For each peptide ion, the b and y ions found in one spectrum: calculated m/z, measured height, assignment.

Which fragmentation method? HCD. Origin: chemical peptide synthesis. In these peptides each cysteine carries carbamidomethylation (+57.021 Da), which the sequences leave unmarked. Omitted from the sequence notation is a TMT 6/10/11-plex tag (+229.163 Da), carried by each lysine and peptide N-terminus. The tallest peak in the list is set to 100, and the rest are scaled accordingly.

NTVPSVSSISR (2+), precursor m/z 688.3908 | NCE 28
175.119 27 y1
262.151 3 y2
344.213 30 b1
375.235 2 y3
445.261 41 b2
462.267 3 y4
544.329 100 b3
549.299 5 y5
648.367 2 y6
728.414 6 b5
735.400 2 y7
827.482 6 b6
832.452 74 y8
914.514 6 b7
931.521 14 y9
1001.547 6 b8
1032.568 15 y10
1114.631 5 b9
1201.663 8 b10

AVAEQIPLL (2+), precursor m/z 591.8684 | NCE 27
245.186 5 y2
342.239 83 y3
400.276 2 b2
455.323 2 y4
471.313 2 b3
600.355 5 b4
728.414 42 b5
841.498 100 b6
1051.635 1 b8

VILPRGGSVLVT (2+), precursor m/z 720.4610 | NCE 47
120.066 4 y1
219.134 4 y2
329.239 51 b1
442.323 61 b2
461.805 3 b7 2+
505.321 13 b8 2+
554.856 10 b9 2+
555.407 100 b3
611.398 4 b10 2+
632.361 8 y7
660.932 2 b11 2+
865.582 6 b6
885.515 11 y9
922.604 5 b7
998.599 5 y10
1009.636 4 b8
1108.704 5 b9
1111.683 10 y11
1221.788 9 b10

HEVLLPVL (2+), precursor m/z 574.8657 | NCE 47
132.102 2 y1
231.170 10 y2
328.223 7 y3
354.716 2 b4 2+
367.229 36 b1
496.272 100 b2
595.340 76 b3
708.424 33 b4
821.508 4 b5

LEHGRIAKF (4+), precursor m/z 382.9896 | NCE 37
166.086 32 y1
274.831 18 b5 3+
305.182 11 b3 2+
343.254 94 b1
353.220 9 y7 3+
411.743 23 b5 2+
460.798 100 y6 2+
472.297 93 b2
523.344 40 y2
529.327 24 y7 2+
593.848 7 y8 2+
594.381 31 y3
609.356 10 b3
707.465 20 y4

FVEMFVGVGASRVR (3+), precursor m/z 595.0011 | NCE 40
175.119 36 y1
274.187 6 y2
294.682 2 y5 2+
323.193 6 y6 2+
372.727 7 y7 2+
377.239 21 b1
401.238 15 y8 2+
430.288 2 y3
450.772 9 y9 2+
476.307 22 b2
517.320 4 y4
524.307 4 y10 2+
588.358 5 y5
589.827 10 y11 2+
605.350 100 b3
645.379 39 y6
654.348 6 y12 2+
703.882 10 y13 2+
736.390 94 b4
744.448 10 y7
755.408 6 b12 2+
801.469 32 y8
804.942 5 b13 2+
883.459 48 b5
900.537 8 y9
982.527 4 b6
1039.548 10 b7
1047.606 3 y10
1178.646 2 y11
1307.689 1 y12
1406.757 1 y13

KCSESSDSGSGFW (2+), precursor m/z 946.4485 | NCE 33
205.097 27 y1
352.166 17 y2
409.187 1 y3
569.302 6 b6 2+
587.428 9 b1
626.816 97 b7 2+
640.273 2 y6
670.332 19 b8 2+
698.843 29 b9 2+
742.359 42 b10 2+
747.459 2 b2
770.869 100 b11 2+
834.491 2 b3
844.404 39 b12 2+
963.533 7 b4
1050.565 4 b5
1137.597 2 b6
1252.624 10 b7
1339.656 3 b8
1396.678 3 b9
1483.710 2 b10
1540.731 4 b11

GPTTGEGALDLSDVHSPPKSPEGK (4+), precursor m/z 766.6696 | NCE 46
287.192 40 b1
330.200 4 y4 2+
376.276 18 y1
384.244 5 b2
400.917 1 y7 3+
433.297 49 y2
485.292 41 b3
562.340 12 y3
586.340 57 b4
600.871 72 y7 2+
643.361 59 b5
649.398 80 y8 2+
659.393 83 y4
692.914 23 y9 2+
746.425 52 y5
761.443 1 y10 2+
772.404 53 b6
773.418 19 b19 3+
802.429 4 b20 3+
829.425 100 b7
900.462 73 b8
1013.547 15 b9
1103.682 6 y6
1128.573 56 b10
1200.735 12 y7
1241.657 4 b11
1297.788 7 y8
1328.690 2 b12
1384.820 1 y9
1443.716 16 b13

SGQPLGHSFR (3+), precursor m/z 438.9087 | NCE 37
175.119 18 y1
273.643 9 y4 2+
302.154 3 y5 2+
317.202 4 b1
322.187 4 y2
358.696 1 y6 2+
374.224 22 b2
407.222 2 y7 2+
409.219 19 y3
502.282 100 b3
546.278 11 y4
599.335 2 b4
603.300 54 y5
712.419 3 b5
716.384 12 y6
769.441 4 b6
813.437 7 y7

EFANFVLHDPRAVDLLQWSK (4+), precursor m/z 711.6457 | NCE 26
325.197 18 y3 2+
376.276 23 y1
389.226 14 y4 2+
463.308 77 y2
594.324 5 b8 2+
614.323 14 b14 3+
649.387 77 y3
651.838 41 b9 2+
652.018 23 b15 3+
689.712 41 b16 3+
691.361 9 b4
732.399 100 b17 3+
771.454 36 y11 2+
777.446 23 y4
794.425 14 b18 3+
823.436 5 b19 3+
838.430 9 b5
897.497 14 y13 2+
920.981 5 b14 2+
937.498 9 b6
954.039 9 y14 2+
977.523 14 b15 2+
1034.065 23 b16 2+
1098.094 18 b17 2+

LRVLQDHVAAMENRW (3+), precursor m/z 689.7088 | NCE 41
205.097 3 y1
250.181 5 b2 2+
343.254 3 b1
356.258 2 b4 2+
361.198 2 y2
420.287 7 b5 2+
475.241 10 y3
477.800 100 b6 2+
499.355 2 b2
546.330 34 b7 2+
595.864 7 b8 2+
604.284 1 y4
631.383 9 b9 2+
666.901 4 b10 2+
711.508 2 b4
735.324 3 y5
796.943 1 b12 2+
806.361 6 y6
839.566 2 b5
877.398 17 y7
954.593 9 b6
976.467 6 y8
1113.526 4 y9

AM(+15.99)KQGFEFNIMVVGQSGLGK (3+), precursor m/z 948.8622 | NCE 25
376.276 20 y1
433.297 20 y2
603.403 20 y4
690.435 40 y5
764.405 20 b9 2+
818.493 20 y6
820.947 60 b10 2+
875.515 100 y7
886.467 40 b11 2+
936.002 80 b12 2+
974.583 40 y8
985.536 100 b13 2+
1014.047 20 b14 2+
1073.652 20 y9
1078.076 20 b15 2+
1121.592 20 b16 2+
1204.692 40 y10

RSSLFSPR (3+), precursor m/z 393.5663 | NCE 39
136.589 2 y2 2+
175.119 62 y1
180.106 1 y3 2+
193.639 26 b1 2+
237.155 10 b2 2+
253.640 3 y4 2+
272.172 43 y2
280.671 25 b3 2+
337.213 23 b4 2+
359.204 64 y3
386.271 2 b1
410.748 40 b5 2+
454.264 37 b6 2+
502.790 7 b7 2+
506.272 100 y4
560.335 4 b3
619.356 17 y5
673.419 9 b4
706.388 12 y6
793.420 14 y7
820.488 5 b5